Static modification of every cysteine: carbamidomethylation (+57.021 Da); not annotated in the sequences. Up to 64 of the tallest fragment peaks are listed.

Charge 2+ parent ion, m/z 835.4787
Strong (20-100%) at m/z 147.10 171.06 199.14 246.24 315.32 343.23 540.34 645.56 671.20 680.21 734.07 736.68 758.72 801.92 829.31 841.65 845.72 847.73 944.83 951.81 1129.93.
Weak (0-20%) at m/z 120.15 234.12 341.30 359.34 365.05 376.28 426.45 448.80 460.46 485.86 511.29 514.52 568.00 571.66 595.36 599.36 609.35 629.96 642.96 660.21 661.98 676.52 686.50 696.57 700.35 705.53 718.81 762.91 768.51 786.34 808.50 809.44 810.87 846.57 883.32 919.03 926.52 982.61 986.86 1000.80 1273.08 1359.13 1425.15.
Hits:
- VVIGGDGQVSLGQTIVK [near certain]
Elemental formula: C73H128N20O24; Calculated monoisotopic mass: 1668.9410 Da; Precursor error: +1.1 ppm; Matched intensity: 51%; Bonds covered: 13 of 16; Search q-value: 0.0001; Neutral mass: 1668.943 Da; Order not fixed by the main ion series: G7-Q8, G12-Q13
Peaks accounted for: y1 (147.10), a2 (171.06), b2 (199.14), y2 (246.24), a4 or y3-H2O (341.30), y3 (359.34), b5 (426.45), y4 (460.46), y6 (645.56), y14-H2O²⁺ (671.20), y14²⁺ (680.21), y15²⁺ (736.68), y7 (758.72), y16²⁺ (786.34), b9-NH3 (808.50), y8 (845.72), y8 M+1 (846.57), y9 (944.83), y11 (1129.93), y14 (1359.13)

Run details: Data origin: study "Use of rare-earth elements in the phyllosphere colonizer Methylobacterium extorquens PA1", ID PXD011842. Species of origin: Methylorubrum extorquens PA1. Sample details: strain: PA1; material: bacterial cells. Proteins were proteolysed with trypsin. Acquisition details: instrument Orbitrap Fusion, fragmentation HCD. Fragment m/z values are accurate only to about 0.5.